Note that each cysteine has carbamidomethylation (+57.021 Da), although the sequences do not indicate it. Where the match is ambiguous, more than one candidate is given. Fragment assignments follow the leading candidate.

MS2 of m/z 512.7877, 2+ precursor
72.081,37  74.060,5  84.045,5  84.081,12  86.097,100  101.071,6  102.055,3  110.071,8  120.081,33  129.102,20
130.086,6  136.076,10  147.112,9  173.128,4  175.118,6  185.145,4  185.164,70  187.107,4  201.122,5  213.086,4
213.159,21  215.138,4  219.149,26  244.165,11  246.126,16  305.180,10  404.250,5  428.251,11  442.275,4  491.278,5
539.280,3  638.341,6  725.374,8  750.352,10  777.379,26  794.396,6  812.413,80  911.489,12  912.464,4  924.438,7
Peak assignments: 147.112 y1 +K; 305.180 y3 +GT; 404.250 y4 +V; 491.278 y5 +S; 638.341 y6 +F; 725.374 y7 +S; 812.413 y8 +S; 911.489 y9 +V; 213.159 b2 +LV; 129.102 y1-H2O; 130.086 y1-NH3; 794.396 y8-H2O; 185.164 a2; 187.107 int VS; 72.081 Imm-V; 74.060 Imm-T; 84.081 Imm-K-NH3; 86.097 Imm-L/I; 120.081 Imm-F
Call: LVSSFSVGTK (very high, 99%)
Elemental formula: C46H77N11O15 | Monoisotopic mass: 1023.5601 Da | Precursor mass error: +0.8 ppm | Matched intensity: 72% | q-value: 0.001 | Observed mass: 1023.561 Da

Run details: enzyme=trypsin. The spectra come from Q Exactive HF, and fragmentation was by HCD.